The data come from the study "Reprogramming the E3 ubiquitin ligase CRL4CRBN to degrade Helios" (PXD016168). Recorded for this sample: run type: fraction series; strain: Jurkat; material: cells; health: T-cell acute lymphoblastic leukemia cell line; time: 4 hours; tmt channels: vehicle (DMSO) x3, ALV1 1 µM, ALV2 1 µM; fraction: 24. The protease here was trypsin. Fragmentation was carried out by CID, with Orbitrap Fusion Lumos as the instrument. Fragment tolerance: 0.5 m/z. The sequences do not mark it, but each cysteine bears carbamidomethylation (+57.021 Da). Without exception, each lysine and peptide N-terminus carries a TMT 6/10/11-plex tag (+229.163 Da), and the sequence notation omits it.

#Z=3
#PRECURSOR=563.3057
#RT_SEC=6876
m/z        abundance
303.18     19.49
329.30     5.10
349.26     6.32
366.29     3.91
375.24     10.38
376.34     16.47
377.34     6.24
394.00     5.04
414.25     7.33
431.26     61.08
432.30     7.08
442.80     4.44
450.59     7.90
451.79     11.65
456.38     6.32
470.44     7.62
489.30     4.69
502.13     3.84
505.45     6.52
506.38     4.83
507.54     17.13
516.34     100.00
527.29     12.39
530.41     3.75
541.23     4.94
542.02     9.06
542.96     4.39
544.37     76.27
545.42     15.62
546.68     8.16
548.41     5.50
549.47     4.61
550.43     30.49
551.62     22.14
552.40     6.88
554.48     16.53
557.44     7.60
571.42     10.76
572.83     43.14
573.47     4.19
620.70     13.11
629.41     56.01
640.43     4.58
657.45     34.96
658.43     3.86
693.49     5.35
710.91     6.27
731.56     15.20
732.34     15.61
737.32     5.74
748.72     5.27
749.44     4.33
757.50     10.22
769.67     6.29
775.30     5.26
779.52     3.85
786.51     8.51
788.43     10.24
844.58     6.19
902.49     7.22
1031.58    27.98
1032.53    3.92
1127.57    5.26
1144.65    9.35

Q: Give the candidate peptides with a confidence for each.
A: LLDCGNELLQQR [0.99]

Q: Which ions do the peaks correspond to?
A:
* 303.18 = y2
* 329.30 = y5 2+
* 394.00 = y6 2+
* 414.25 = y3-NH3
* 431.26 = y3
* 432.30 = y3 13C
* 451.79 = b6 2+
* 456.38 = b2
* 507.54 = b7-H2O 2+
* 516.34 = b7 2+
* 527.29 = y4-NH3
* 544.37 = y4
* 545.42 = y4 13C
* 550.43 = y9-H2O 2+
* 571.42 = b3
* 572.83 = b8 2+
* 629.41 = b9 2+
* 640.43 = y5-NH3
* 657.45 = y5
* 658.43 = y5 13C
* 693.49 = b10 2+
* 731.56 = b4
* 757.50 = b11 2+
* 786.51 = y6
* 788.43 = b5
* 902.49 = b6
* 1031.58 = b7
* 1032.53 = b7 13C
* 1127.57 = b8-NH3
* 1144.65 = b8

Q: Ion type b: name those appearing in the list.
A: b2, b3, b4, b5, b6, b7, b8, b9, b10 and b11.

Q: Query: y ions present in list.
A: y2, y3, y4, y5 and y6.

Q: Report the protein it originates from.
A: RecQ-like DNA helicase BLM (BLM, P54132), residues 393 to 404.